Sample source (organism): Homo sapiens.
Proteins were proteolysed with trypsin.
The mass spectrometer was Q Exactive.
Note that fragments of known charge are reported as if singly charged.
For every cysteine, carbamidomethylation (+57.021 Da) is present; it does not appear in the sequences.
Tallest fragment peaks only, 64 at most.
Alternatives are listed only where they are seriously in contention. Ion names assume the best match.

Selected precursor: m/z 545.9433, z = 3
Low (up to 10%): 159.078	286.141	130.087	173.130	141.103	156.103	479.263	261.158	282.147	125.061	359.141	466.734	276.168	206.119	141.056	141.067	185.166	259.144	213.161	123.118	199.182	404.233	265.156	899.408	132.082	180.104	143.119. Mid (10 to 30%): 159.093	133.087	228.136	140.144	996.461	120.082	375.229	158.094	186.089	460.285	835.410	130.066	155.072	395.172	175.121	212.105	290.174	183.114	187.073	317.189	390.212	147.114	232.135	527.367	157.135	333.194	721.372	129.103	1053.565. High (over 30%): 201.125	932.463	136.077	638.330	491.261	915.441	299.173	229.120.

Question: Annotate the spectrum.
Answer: y1 +R at 175.121 | y2 +T at 276.168 | y3 +N at 390.212 | y4 +T at 491.261 | y5 +F at 638.330 | y7 +NM[Oxidation] at 899.408 | y8 +P at 996.461 | b2 +DL at 229.120 | y1-NH3 at 158.094 | y2-NH3 at 259.144 | y6-CH4SO at 721.372 | y7-CH4SO at 835.410 | y8-CH4SO at 932.463 | a2 at 201.125 | internal LNA at 299.173 | internal PNM[Oxidation] at 359.141 | F immonium at 120.082

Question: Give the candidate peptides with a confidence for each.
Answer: DLLNALPNM[Oxidation]FTNTR - 0.99

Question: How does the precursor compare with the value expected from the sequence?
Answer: Calculated m/z 545.9435 implies an error of -0.3 ppm.

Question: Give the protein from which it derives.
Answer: Protein transport protein Sec24B (SEC24B, O95487), residues 771 to 784.

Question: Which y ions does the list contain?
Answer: y1, y2, y3, y4, y5, y7 and y8.